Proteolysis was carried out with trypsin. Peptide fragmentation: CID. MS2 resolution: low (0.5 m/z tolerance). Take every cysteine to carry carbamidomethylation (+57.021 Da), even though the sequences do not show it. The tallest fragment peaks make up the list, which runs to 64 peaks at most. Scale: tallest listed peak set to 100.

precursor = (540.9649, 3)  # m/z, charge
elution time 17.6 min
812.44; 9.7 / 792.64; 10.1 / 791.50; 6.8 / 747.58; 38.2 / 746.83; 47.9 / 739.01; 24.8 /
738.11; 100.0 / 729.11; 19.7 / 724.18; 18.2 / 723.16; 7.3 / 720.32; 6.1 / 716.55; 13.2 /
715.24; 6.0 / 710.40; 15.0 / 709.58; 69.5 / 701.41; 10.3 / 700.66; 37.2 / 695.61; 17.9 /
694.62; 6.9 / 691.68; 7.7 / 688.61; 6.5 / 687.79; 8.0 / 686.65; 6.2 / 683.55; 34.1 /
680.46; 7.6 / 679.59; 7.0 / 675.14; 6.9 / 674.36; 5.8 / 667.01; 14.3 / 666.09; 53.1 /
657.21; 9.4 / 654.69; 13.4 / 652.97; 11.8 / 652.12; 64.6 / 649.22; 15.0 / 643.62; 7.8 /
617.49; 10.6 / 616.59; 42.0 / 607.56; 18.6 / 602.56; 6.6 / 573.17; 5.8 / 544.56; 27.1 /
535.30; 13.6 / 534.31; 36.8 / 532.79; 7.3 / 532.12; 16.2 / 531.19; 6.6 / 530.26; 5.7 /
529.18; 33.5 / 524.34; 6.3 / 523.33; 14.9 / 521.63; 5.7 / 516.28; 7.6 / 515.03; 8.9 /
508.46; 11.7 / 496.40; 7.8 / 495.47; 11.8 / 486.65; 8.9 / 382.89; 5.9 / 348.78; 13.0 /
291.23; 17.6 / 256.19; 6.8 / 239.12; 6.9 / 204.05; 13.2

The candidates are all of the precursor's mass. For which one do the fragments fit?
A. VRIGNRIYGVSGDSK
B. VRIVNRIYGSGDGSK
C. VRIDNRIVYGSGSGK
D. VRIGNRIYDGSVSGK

Best fit: D
How many b and y ions does each candidate match? 10 for A, 8 for B, 7 for C and 16 for D.

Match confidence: 99%
Explained peaks:
204.05	y2
256.19	b2
291.23	y3
348.78	b6++
516.28	y6-H2O
523.33	b5-NH3
524.34	b5-NH3 13C
534.31	y6
535.30	y6 13C
544.56	b9++
607.56	b11-H2O++
616.59	b11++
649.22	y7
666.09	b12++
683.55	y13++
709.58	b13++
729.11	b14-H2O++
738.11	b14++
791.50	b7-H2O
812.44	y8